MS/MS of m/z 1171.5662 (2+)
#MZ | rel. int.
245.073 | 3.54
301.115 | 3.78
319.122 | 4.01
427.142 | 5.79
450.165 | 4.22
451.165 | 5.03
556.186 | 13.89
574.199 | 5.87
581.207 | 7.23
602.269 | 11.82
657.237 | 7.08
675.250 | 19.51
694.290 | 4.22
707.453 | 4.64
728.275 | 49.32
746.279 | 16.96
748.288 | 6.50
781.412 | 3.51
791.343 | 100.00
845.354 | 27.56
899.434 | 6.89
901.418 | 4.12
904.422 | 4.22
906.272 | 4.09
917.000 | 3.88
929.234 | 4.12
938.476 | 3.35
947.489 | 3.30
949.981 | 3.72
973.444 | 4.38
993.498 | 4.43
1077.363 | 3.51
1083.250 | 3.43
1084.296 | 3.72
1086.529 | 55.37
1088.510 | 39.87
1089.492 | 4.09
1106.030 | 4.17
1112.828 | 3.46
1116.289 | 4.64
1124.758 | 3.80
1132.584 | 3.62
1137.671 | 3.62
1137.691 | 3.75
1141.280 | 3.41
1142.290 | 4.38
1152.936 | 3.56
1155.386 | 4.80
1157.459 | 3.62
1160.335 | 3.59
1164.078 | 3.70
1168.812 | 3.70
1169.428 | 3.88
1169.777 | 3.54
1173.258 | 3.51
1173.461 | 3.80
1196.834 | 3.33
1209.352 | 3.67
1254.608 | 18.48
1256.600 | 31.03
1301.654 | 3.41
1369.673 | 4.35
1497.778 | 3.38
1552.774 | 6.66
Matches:
* (+42.01)-ADESETAVKLPAPSLPLMMEGN: near certain
PTMs: acetylation on the N-terminus | Chemical formula: C100H164N24O36S2 | Calculated monoisotopic mass: 2341.1181 Da | Explained intensity: 74% | Bond coverage: 13 of 21 | Protein match: Glycylpeptide N-tetradecanoyltransferase 1 (Nmt1, O70310) | Organism: Mus musculus | Observed mass: 2341.118 Da | Order not fixed by the main ion series: A1-E5, P11-A12, P13-S14, E20-N22
Identified fragments:
| m/z | ion |
|---|---|
| 319.122 | y(3) |
| 450.165 | y(4) |
| 581.207 | y(5) |
| 694.290 | y(6) |
| 791.343 | y(7) |
| 904.422 | y(8) |
| 1088.510 | y(10) |
| 1256.600 | y(12) |
| 1369.673 | y(13) |
| 1497.778 | y(14) |
| 574.199 | b(5) |
| 675.250 | b(6) |
| 746.279 | b(7) |
| 845.354 | b(8) |
| 973.444 | b(9) |
| 1086.529 | b(10) |
| 1254.608 | b(12) |
| 301.115 | y(3)-18 |
| 1106.030 | y(21)-18(2+) |
| 427.142 | b(4)-18 |
| 556.186 | b(5)-18 |
| 657.237 | b(6)-18 |
| 728.275 | b(7)-18 |
| 938.476 | b(18)-17(2+) |
| 602.269 | int PLMME |

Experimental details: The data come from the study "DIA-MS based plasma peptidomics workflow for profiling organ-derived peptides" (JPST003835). Taxonomy: Mus musculus. Sample details: material: kidney; extract: endogenous peptide extract. These peptides were analyzed without prior protease digestion. Mass spectrometer: timsTOF HT.